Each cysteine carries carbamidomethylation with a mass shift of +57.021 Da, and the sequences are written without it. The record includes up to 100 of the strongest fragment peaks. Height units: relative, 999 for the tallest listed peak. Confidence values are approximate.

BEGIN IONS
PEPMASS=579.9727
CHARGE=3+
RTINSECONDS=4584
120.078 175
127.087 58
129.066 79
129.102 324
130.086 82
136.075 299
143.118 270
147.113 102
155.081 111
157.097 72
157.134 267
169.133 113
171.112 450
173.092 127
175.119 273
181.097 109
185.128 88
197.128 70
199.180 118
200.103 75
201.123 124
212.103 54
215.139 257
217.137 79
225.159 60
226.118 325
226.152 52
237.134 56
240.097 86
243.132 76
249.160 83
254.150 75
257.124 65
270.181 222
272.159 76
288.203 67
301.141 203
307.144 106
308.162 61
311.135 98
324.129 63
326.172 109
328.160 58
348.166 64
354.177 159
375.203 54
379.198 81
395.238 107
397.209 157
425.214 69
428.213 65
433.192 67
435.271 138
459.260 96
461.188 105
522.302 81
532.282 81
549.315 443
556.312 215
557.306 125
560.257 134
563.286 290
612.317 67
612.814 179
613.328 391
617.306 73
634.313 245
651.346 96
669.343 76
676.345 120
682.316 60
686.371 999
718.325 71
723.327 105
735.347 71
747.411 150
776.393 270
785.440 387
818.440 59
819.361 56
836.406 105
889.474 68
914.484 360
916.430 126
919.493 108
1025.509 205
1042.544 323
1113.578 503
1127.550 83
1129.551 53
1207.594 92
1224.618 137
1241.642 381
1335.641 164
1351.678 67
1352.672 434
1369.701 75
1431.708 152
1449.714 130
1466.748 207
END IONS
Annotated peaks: 175.12 = y1; 288.20 = y2; 435.27 = y3; 549.32 = y4; 686.37 = y5; 785.44 = y6; 914.48 = y7; 1042.54 = y8; 1113.58 = y9; 1241.64 = y10; 1369.70 = y11; 1466.75 = y12; 171.11 = b2; 272.16 = b3; 532.28 = y4-NH3; 669.34 = y5-NH3; 1025.51 = y8-NH3; 1224.62 = y10-NH3; 612.32 = y10-H2O^2; 612.81 = y10-NH3^2; 1351.68 = y11-H2O; 1352.67 = y11-NH3; 676.35 = y11-H2O^2; 1449.71 = y12-NH3; 254.15 = b3-H2O; 143.12 = a2; 155.08 = int AT-H2O; 173.09 = int AT; 200.10 = int QA; 226.12 = int PQ; 237.13 = int VH; 257.12 = int QQ; 328.16 = int QQA; 354.18 = int PQQ; 375.20 = int NFL; 425.21 = int PQQA; 428.21 = int AQEV; 682.32 = int PQQAQE
Ranked matches:
1. VATPQQAQEVHNFLR 99%
Modifications: none
Matched intensity: 50%
Stretches of unproven order: V1-A2

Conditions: The sample was prepared from Schistosoma mansoni. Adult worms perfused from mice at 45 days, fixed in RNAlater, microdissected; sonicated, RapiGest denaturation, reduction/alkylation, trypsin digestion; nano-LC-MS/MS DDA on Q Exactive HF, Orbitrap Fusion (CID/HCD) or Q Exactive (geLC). Recorded for this sample: material: male head; time: adult, 45 days after mouse infection; sex: male. The digest was prepared with trypsin.